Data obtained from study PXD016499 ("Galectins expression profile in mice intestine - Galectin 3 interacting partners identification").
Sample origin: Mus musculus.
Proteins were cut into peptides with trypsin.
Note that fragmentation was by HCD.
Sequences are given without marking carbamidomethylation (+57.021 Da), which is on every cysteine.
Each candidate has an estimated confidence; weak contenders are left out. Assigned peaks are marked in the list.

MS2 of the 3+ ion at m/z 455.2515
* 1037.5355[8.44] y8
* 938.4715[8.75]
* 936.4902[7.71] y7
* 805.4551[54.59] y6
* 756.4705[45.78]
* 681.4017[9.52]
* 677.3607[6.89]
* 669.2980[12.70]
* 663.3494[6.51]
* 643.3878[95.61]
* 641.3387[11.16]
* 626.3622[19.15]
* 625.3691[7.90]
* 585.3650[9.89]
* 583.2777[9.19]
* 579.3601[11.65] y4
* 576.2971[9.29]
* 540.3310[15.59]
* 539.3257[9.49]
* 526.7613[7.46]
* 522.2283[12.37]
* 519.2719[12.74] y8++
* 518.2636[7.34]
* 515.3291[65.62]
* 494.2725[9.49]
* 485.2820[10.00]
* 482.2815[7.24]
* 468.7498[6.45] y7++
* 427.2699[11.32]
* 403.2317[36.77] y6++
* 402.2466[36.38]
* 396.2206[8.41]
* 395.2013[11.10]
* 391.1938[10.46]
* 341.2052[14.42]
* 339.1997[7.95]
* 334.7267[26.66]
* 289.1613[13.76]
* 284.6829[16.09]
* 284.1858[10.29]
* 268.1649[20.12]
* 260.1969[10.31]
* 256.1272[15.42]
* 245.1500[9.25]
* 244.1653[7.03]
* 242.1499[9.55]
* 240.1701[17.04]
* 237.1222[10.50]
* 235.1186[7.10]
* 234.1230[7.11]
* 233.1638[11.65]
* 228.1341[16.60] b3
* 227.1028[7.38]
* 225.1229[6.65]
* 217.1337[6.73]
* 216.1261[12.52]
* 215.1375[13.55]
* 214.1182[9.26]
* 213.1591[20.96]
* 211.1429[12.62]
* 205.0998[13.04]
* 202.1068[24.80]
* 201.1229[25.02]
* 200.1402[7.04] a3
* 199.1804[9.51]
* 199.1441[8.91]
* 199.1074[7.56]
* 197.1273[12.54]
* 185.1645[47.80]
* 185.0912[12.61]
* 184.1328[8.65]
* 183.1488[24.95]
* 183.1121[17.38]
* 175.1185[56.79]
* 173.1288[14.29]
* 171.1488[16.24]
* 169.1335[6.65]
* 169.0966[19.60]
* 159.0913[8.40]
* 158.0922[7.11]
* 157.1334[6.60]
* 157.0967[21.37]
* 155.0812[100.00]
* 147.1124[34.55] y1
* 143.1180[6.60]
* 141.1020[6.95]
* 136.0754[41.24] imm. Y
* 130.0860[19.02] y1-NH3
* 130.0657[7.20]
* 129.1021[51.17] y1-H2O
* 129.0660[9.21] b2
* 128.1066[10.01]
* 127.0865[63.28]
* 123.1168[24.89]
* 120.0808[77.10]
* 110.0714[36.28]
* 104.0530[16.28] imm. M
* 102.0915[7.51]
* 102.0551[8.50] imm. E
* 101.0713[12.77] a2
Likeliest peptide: AGVVTMPEYLRK
Match confidence: confident
Formula: C61H102N16O17S
Share of listed intensity explained: 19%
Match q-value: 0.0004
Residues whose order the peaks leave open: A1-G2, P7-E8, Y9-R11
Probable second peptide in the scan: GPIQILNR (2+, m/z 455.78): b2 = 155.08, y1 = 175.12, b3 = 268.16, y2 = 289.16, b4 = 396.22, y3 = 402.25, y4 = 515.33, y5 = 643.39, y6 = 756.47